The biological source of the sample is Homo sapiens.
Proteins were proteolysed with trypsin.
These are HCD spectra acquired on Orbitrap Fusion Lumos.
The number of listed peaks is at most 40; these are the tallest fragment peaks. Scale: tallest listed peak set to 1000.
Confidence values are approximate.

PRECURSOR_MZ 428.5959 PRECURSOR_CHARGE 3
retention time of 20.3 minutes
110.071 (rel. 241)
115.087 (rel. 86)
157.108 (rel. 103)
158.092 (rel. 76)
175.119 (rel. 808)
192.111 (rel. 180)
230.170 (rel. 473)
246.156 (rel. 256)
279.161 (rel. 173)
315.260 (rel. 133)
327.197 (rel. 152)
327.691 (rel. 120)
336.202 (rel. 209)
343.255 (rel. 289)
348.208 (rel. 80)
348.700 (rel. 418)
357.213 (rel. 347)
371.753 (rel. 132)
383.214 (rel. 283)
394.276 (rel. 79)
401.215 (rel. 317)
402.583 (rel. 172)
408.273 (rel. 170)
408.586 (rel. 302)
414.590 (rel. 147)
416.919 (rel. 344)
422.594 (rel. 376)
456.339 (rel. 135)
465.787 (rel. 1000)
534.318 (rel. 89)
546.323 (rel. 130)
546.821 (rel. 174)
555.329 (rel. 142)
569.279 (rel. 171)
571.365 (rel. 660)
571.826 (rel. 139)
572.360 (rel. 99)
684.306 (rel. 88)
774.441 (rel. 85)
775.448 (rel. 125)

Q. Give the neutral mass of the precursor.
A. 1282.766 Da, found by subtracting 1.00728 from the m/z and multiplying the difference by 3.

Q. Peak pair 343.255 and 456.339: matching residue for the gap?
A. The match is leucine or isoleucine (L/I): gap 113.084, residue mass 113.084.

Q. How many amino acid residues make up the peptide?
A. Number of residues: 8.

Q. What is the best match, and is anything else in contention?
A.
- [TMT6plex]-IIDRRPER (99%)

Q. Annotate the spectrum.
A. 157.108: y1-H2O, 158.092: y1-NH3, 175.119: y1, 230.170: intact tag, 279.161: y4++, 315.260: a1, 343.255: b1, 348.208: y5-H2O++, 348.700: y5-NH3++, 357.213: y5++, 401.215: y3, 422.594: prec-H2O+++, 456.339: b2, 546.821: b7-NH3++, 571.365: b3

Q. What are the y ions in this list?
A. y1, y3, y4 and y5.

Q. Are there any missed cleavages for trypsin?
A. 1 in total, after R4.